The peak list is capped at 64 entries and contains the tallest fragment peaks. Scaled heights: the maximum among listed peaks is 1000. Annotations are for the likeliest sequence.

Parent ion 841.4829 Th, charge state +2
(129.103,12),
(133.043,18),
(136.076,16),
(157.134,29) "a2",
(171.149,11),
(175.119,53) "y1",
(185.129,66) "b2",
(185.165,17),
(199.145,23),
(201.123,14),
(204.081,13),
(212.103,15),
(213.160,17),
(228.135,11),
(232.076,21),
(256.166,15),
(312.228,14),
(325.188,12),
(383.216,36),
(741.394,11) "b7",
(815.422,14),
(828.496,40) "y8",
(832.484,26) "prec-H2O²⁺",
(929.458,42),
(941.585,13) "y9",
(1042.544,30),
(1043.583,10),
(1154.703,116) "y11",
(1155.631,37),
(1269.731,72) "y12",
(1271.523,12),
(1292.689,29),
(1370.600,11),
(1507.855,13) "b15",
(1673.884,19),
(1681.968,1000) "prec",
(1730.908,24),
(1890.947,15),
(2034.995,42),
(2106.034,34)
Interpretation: ALLDDGRIPVISSVAR [fairly confident, 90%]
Calculated monoisotopic mass: 1680.9523 Da
Precursor mass error: -0.6 ppm
Backbone bonds with an ion: 6 of 15
From protein: Acetylglutamate kinase (argB, A0ABY3ZAL0)
Protein positions: 166-181
Taxon: Streptomyces rimosus
Neutral mass: 1680.951 Da
Order not fixed by the main ion series: A1-L2, L3-D4, G6-R7, P9-A15

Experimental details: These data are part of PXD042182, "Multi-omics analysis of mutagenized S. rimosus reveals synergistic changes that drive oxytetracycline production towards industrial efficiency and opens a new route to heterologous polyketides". Sampled organism(s): Streptomyces rimosus subsp. rimosus. The proteins underwent trypsin digestion. The data come from Q Exactive HF. Peaks come from MaxQuant's processed lists, in which most multiply charged fragments are given as 1+.